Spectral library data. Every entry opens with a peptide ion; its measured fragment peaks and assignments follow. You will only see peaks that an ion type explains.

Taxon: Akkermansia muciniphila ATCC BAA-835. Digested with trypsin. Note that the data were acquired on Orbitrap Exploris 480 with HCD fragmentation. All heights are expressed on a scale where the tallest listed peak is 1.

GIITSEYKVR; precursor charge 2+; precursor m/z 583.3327
102.055  0.33 (Imm-E)
143.118  0.38 (a2+)
171.113  0.19 (b2+)
175.119  0.10 (y1+)
284.197  0.08 (b3+)
391.214  0.08 (y6++)
441.738  0.25 (y7++)
498.280  0.28 (y8++)
565.346  0.17 (y4+)
694.387  0.16 (y5+)
781.420  0.59 (y6+)
882.469  1.00 (y7+)
995.553  0.41 (y8+)
Probability correct: 99%

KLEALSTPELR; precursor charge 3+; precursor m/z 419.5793
175.119  0.11 (y1+)
199.108  0.04 (int. TP)
227.103  0.04 (int. PE)
243.134  0.04 (int. LE)
257.653  0.47 (y4++)
288.203  0.28 (y2+)
314.171  0.10 (int. LEA)
371.228  0.04 (b3+)
414.273  0.04 (a4+)
417.246  0.20 (y3+)
425.239  0.06 (b4-NH3+)
442.266  0.24 (b4+)
497.269  0.05 (y4-NH3+)
514.298  1.00 (y4+)
527.356  0.04 (a5+)
555.351  0.15 (b5+)
615.345  0.07 (y5+)
624.371  0.16 (b6-H2O+)
642.381  0.08 (b6+)
702.379  0.09 (y6+)
Probability correct: 99%